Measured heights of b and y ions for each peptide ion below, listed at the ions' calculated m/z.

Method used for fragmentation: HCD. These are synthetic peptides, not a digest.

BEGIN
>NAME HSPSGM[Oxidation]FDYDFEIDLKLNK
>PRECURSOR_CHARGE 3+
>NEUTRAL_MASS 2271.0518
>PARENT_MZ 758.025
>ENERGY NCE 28
peak 147.113 I=1899 = y1
peak 225.098 I=9999 = b2
peak 261.156 I=1999 = y2
peak 307.124 I=1000 = b6++
peak 308.213 I=800 = y5++
peak 374.240 I=2600 = y3
peak 409.183 I=400 = b4
peak 422.269 I=1899 = y7++
peak 438.171 I=1800 = b8++
peak 466.204 I=500 = b5
peak 486.790 I=500 = y8++
peak 502.335 I=1700 = y4
peak 560.324 I=2199 = y9++
peak 577.216 I=1100 = b10++
peak 613.240 I=3899 = b6
peak 615.419 I=3300 = y5
peak 617.838 I=1000 = y10++
peak 699.369 I=1100 = y11++
peak 715.272 I=300 = b12++
peak 730.446 I=4699 = y6
peak 760.308 I=1400 = b7
peak 843.530 I=6201 = y7
peak 875.335 I=4599 = b8
peak 972.572 I=3798 = y8
peak 1006.459 I=400 = b17++
peak 1024.488 I=8998 = y17++
peak 1038.399 I=1400 = b9
peak 1068.004 I=1500 = y18++
peak 1119.641 I=2400 = y9
peak 1153.426 I=5400 = b10
peak 1234.668 I=1700 = y10
peak 1300.494 I=1000 = b11
peak 1397.731 I=500 = y11
END

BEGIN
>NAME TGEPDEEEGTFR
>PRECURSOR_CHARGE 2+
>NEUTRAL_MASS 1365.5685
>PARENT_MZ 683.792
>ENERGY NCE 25
peak 159.076 I=1300 = b2
peak 175.119 I=100 = y1
peak 288.119 I=2099 = b3
peak 322.187 I=200 = y2
peak 480.257 I=500 = y4
peak 540.236 I=9999 = y9++
peak 604.757 I=300 = y10++
peak 609.299 I=500 = y5
peak 629.241 I=100 = b6
peak 738.342 I=500 = y6
peak 867.384 I=300 = y7
peak 982.411 I=300 = y8
peak 1079.464 I=3000 = y9
END

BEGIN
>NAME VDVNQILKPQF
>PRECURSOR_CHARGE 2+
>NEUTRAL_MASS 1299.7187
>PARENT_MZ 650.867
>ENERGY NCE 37
peak 166.086 I=600 = y1
peak 215.103 I=3798 = b2
peak 294.145 I=1100 = y2
peak 314.171 I=800 = b3
peak 391.198 I=9999 = y3
peak 428.214 I=500 = b4
peak 519.293 I=3401 = y4
peak 556.273 I=700 = b5
peak 632.377 I=1500 = y5
peak 669.357 I=400 = b6
peak 745.461 I=900 = y6
peak 910.536 I=300 = b8
peak 987.562 I=300 = y8
END

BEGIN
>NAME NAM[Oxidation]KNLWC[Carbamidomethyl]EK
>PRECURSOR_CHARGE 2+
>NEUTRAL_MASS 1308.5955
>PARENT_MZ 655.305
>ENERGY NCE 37
peak 147.113 I=3501 = y1
peak 186.087 I=4099 = b2
peak 276.155 I=1999 = y2
peak 333.123 I=1600 = b3
peak 436.186 I=9999 = y3
peak 461.218 I=500 = b4
peak 489.247 I=1100 = y7++
peak 562.765 I=1200 = y8++
peak 575.261 I=800 = b5
peak 598.284 I=400 = y9++
peak 622.265 I=6899 = y4
peak 688.345 I=800 = b6
peak 735.349 I=3798 = y5
peak 849.392 I=6498 = y6
peak 874.424 I=200 = b7
peak 977.487 I=3401 = y7
peak 1124.523 I=300 = y8
END

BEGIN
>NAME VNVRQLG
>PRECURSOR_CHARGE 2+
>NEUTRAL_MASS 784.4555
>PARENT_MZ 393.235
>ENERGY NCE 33
peak 189.123 I=400 = y2
peak 214.119 I=2400 = b2
peak 469.288 I=1300 = b4
peak 473.283 I=2300 = y4
peak 572.352 I=6401 = y5
peak 597.347 I=1500 = b5
peak 686.394 I=9999 = y6
END

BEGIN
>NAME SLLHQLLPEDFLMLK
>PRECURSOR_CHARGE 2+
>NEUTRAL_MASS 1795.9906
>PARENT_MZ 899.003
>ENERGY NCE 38
peak 147.113 I=6498 = y1
peak 201.123 I=3200 = b2
peak 260.197 I=6098 = y2
peak 314.207 I=500 = b3
peak 391.237 I=4799 = y3
peak 451.266 I=5800 = b4
peak 504.321 I=1999 = y4
peak 579.325 I=8798 = b5
peak 651.390 I=2700 = y5
peak 692.409 I=8900 = b6
peak 766.417 I=800 = y6
peak 805.493 I=9999 = b7
peak 992.512 I=7099 = y8
peak 1105.596 I=2099 = y9
peak 1146.615 I=3000 = b10
peak 1218.680 I=1600 = y10
peak 1293.684 I=1899 = b11
peak 1406.768 I=600 = b12
END

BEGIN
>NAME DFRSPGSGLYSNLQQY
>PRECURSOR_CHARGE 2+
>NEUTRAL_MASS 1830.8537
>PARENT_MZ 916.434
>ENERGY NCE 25
peak 182.081 I=1600 = y1
peak 310.140 I=9901 = y2
peak 419.204 I=3601 = b3
peak 438.198 I=3999 = y3
peak 459.227 I=300 = b9++
peak 506.236 I=6201 = b4
peak 540.759 I=1000 = b10++
peak 551.282 I=1200 = y4
peak 584.275 I=600 = b11++
peak 603.289 I=200 = b5
peak 641.297 I=2099 = b12++
peak 660.310 I=1300 = b6
peak 665.325 I=800 = y5
peak 697.839 I=6899 = b13++
peak 747.342 I=2199 = b7
peak 752.357 I=1700 = y6
peak 761.868 I=4599 = b14++
peak 785.386 I=600 = y14++
peak 804.363 I=1200 = b8
peak 825.897 I=9999 = b15++
peak 858.921 I=200 = y15++
peak 915.421 I=1700 = y7
peak 917.448 I=7001 = b9
peak 1028.505 I=300 = y8
peak 1080.511 I=7299 = b10
peak 1085.526 I=400 = y9
peak 1167.543 I=2800 = b11
peak 1172.558 I=200 = y10
peak 1229.580 I=200 = y11
peak 1281.586 I=2600 = b12
peak 1326.632 I=1200 = y12
peak 1394.670 I=3200 = b13
peak 1413.664 I=500 = y13
peak 1522.729 I=1400 = b14
END

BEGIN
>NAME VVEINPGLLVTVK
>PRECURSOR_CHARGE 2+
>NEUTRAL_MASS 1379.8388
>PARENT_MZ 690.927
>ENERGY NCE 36
peak 147.113 I=1100 = y1
peak 199.144 I=9999 = b2
peak 246.181 I=500 = y2
peak 328.187 I=6498 = b3
peak 347.229 I=2300 = y3
peak 413.773 I=1300 = y8++
peak 441.271 I=400 = b4
peak 446.297 I=2300 = y4
peak 555.314 I=100 = b5
peak 559.381 I=1700 = y5
peak 672.465 I=600 = y6
peak 729.487 I=1200 = y7
peak 826.540 I=8100 = y8
peak 940.583 I=2800 = y9
peak 1053.667 I=1200 = y10
peak 1182.709 I=1300 = y11
peak 1281.778 I=100 = y12
END

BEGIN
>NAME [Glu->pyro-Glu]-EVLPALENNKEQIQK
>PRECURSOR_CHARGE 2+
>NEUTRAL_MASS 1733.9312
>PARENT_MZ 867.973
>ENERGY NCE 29
peak 147.113 I=700 = y1
peak 275.171 I=1300 = y2
peak 324.192 I=500 = b3
peak 388.255 I=700 = y3
peak 421.245 I=1899 = b4
peak 492.282 I=1999 = b5
peak 516.314 I=700 = y4
peak 565.794 I=300 = y9++
peak 605.366 I=300 = b6
peak 622.336 I=900 = y10++
peak 645.357 I=700 = y5
peak 657.854 I=400 = y11++
peak 706.381 I=9999 = y12++
peak 762.923 I=900 = y13++
peak 773.452 I=400 = y6
peak 887.495 I=500 = y7
peak 1001.537 I=1600 = y8
peak 1130.580 I=2400 = y9
peak 1219.632 I=400 = b11
peak 1243.664 I=1400 = y10
peak 1314.701 I=800 = y11
peak 1347.690 I=500 = b12
peak 1411.754 I=1200 = y12
peak 1460.774 I=300 = b13
END

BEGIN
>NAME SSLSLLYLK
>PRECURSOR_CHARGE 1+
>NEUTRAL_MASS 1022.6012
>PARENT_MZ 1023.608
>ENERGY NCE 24
peak 260.197 I=500 = y2
peak 375.187 I=400 = b4
peak 423.260 I=9999 = y3
peak 488.271 I=2400 = b5
peak 536.344 I=4499 = y4
peak 601.356 I=7001 = b6
peak 649.428 I=1600 = y5
peak 764.419 I=9799 = b7
peak 877.503 I=6201 = b8
END

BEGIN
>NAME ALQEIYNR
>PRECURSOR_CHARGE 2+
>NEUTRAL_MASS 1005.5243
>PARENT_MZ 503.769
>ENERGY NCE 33
peak 175.119 I=2900 = y1
peak 185.128 I=2500 = b2
peak 283.158 I=400 = y4++
peak 289.162 I=1999 = y2
peak 313.187 I=1100 = b3
peak 411.709 I=200 = y6++
peak 442.230 I=600 = b4
peak 452.225 I=7597 = y3
peak 555.314 I=1999 = b5
peak 565.309 I=6401 = y4
peak 694.352 I=9799 = y5
peak 822.410 I=9999 = y6
peak 935.495 I=200 = y7
END

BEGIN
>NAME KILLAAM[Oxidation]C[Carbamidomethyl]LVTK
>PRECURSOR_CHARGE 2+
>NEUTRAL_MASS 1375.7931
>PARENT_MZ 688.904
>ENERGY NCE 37
peak 147.113 I=5000 = y1
peak 242.186 I=4001 = b2
peak 248.160 I=9999 = y2
peak 347.229 I=4502 = y3
peak 355.270 I=5000 = b3
peak 379.236 I=1000 = b7++
peak 460.313 I=3000 = y4
peak 468.354 I=2500 = b4
peak 539.392 I=2001 = b5
peak 610.429 I=2001 = b6
peak 620.344 I=5000 = y5
peak 757.464 I=1500 = b7
peak 767.379 I=2001 = y6
peak 838.416 I=4001 = y7
peak 909.453 I=6501 = y8
peak 917.495 I=2001 = b8
peak 1022.537 I=4502 = y9
peak 1030.579 I=1000 = b9
peak 1135.621 I=4502 = y10
peak 1248.705 I=1000 = y11
END

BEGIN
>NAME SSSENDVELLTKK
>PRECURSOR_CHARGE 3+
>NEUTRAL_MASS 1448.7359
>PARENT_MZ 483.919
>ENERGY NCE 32
peak 147.113 I=3200 = y1
peak 175.071 I=7001 = b2
peak 245.173 I=400 = y4++
peak 275.208 I=2500 = y2
peak 301.715 I=800 = y5++
peak 366.237 I=500 = y6++
peak 376.255 I=6098 = y3
peak 391.146 I=400 = b4
peak 415.771 I=600 = y7++
peak 473.284 I=600 = y8++
peak 489.340 I=6000 = y4
peak 505.189 I=400 = b5
peak 530.306 I=4399 = y9++
peak 594.827 I=2600 = y10++
peak 602.424 I=7201 = y5
peak 620.216 I=2099 = b6
peak 638.343 I=8197 = y11++
peak 681.859 I=2700 = y12++
peak 731.466 I=9999 = y6
peak 830.535 I=4099 = y7
peak 945.562 I=3300 = y8
peak 1059.604 I=4599 = y9
END